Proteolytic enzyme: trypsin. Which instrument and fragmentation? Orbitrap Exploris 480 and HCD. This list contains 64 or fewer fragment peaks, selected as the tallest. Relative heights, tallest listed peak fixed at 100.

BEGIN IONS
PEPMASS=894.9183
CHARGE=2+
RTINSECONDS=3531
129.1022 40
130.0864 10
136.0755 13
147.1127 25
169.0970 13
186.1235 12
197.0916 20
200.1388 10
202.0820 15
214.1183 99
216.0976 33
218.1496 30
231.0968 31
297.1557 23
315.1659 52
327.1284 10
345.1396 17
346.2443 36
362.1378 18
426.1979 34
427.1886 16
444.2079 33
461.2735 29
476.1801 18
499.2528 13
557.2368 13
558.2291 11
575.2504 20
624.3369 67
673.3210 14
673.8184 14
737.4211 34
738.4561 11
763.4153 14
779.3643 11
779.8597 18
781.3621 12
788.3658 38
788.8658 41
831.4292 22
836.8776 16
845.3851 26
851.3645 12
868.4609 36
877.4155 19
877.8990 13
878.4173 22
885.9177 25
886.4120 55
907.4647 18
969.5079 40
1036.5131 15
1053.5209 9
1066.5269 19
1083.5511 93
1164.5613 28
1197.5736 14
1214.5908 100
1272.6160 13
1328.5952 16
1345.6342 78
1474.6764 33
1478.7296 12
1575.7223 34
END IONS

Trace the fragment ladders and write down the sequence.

The 2+ precursor ion, m/z 894.9183, has neutral mass 1787.822 Da.

y series, C-terminal end first, starting from the mass of water plus a proton (19.018):
y1 147.1127: +128.0949 = K
y2 218.1496: +71.0369 = A
y3 346.2443: +128.0947 = K
y4 461.2735: +115.0292 = D
y5 624.3369: +163.0634 = Y
y6 737.4211: +113.0842 = L/I
y7 868.4609: +131.0398 = M
y8 969.5079: +101.0470 = T
y9 1083.5511: +114.0432 = N
y10 1214.5908: +131.0397 = M
y11 1345.6342: +131.0434 = M
y12 1474.6764: +129.0422 = E
y13 1575.7223: +101.0459 = T
Last y ion to whole peptide (MH+): 213.11 = a gap that may be G + R, or N + V (this step gives no order)

For the b series, read from the N-terminus and start from a proton (1.007):
b2 214.1183: +213.1110 = a gap that may be G + R, or N + V (this step gives no order)
b3 315.1659: +101.0476 = T
b4 444.2079: +129.0420 = E
b5 575.2504: +131.0425 = M

From these steps alone: <213.1110>TEMMNTMLYDKAK. Mass does not tell L from I, so L stands for either.

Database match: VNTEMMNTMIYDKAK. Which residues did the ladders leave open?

VN weighs 213.111, for the gap of 213.1110.
Calculated mass 1787.826 Da; observed 1787.822 Da.

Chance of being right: 99%
Peak labels:
- 129.1022: y1-H2O+
- 130.0864: y1-NH3+
- 136.0755: imm. Y
- 147.1127: y1+
- 186.1235: a2+
- 197.0916: b2-NH3+
- 200.1388: y2-H2O+
- 214.1183: b2+
- 216.0976: internal NT
- 218.1496: y2+
- 231.0968: internal TE
- 297.1557: b3-H2O+
- 315.1659: b3+
- 327.1284: internal NTE-H2O
- 345.1396: internal NTE
- 346.2443: y3+
- 362.1378: internal TEM
- 426.1979: b4-H2O+
- 444.2079: b4+
- 461.2735: y4+
- 476.1801: internal NTEM
- 557.2368: b5-H2O+
- 558.2291: b5-NH3+
- 575.2504: b5+
- 624.3369: y5+
- 673.3210: y11++
- 673.8184: y11++ isotope
- 737.4211: y6+
- 779.3643: y13-H2O++
- 779.8597: y13-NH3++
- 788.3658: y13++
- 788.8658: y13++ isotope
- 836.8776: y14-NH3++
- 845.3851: y14++
- 868.4609: y7+
- 885.9177: parent-H2O++
- 886.4120: parent-NH3++
- 969.5079: y8+
- 1066.5269: y9-NH3+
- 1083.5511: y9+
- 1197.5736: y10-NH3+
- 1214.5908: y10+
- 1328.5952: y11-NH3+
- 1345.6342: y11+
- 1474.6764: y12+
- 1575.7223: y13+